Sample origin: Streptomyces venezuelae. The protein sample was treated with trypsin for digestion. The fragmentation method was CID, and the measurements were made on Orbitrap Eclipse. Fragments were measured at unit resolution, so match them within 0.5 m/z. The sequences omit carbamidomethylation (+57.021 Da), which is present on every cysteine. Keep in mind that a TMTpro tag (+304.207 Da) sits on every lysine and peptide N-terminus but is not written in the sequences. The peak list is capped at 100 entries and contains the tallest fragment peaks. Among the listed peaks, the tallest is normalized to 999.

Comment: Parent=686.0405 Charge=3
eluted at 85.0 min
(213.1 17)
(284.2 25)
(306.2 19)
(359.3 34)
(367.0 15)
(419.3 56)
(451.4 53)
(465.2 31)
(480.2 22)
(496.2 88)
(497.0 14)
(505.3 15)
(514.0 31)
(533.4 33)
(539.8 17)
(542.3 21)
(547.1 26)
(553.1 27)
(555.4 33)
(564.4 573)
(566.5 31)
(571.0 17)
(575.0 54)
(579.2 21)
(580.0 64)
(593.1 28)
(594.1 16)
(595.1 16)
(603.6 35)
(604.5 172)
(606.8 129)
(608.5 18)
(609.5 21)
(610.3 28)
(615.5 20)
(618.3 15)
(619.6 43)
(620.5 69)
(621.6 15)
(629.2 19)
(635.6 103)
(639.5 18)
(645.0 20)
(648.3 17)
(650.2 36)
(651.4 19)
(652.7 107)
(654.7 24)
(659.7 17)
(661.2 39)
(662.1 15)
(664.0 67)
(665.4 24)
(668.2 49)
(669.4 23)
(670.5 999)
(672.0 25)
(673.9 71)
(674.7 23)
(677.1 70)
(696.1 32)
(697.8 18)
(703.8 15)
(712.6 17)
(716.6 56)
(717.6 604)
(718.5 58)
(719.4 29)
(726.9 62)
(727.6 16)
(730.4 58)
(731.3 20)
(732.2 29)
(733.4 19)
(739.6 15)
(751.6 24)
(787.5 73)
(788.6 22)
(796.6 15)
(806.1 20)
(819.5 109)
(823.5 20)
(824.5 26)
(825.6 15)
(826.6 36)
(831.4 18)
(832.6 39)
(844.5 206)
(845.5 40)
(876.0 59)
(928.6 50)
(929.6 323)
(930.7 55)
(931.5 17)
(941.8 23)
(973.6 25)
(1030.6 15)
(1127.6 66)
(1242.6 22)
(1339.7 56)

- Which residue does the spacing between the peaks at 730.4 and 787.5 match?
  Gap: 57.1 | Match: glycine (G) | Residue mass: 57.0

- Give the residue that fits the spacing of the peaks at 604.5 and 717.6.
  The separation is 113.1, consistent with leucine or isoleucine (L/I) at residue mass 113.1.

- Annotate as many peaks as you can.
  419.3 is y3 +LMR | 730.4 is y6 +PDV | 787.5 is y7 +G | 844.5 is y8 +G | 973.6 is y9 +E | 1030.6 is y10 +G | 1127.6 is y11 +P | 564.4 is y11^2 | 1242.6 is y12 +D | 1339.7 is y13 +P | 670.5 is y13^2 | 726.9 is y14^2 +L | 604.5 is b3 +SIV | 717.6 is b4 +L | 929.6 is b6 +PD | 606.8 is b9^2 +PGE | 635.6 is b10^2 +G | 664.0 is b11^2 +G | 819.5 is b14^2 +PDV | 876.0 is b15^2 +L | 718.5 is b4+i | 731.3 is y6+i | 788.6 is y7+i | 845.5 is y8+i | 930.7 is b6+i

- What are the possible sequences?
  SIVLPDPGEGGPDVLMR
Probability: 0.99

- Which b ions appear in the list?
  b3, b4, b6, b9, b10, b11, b14 and b15.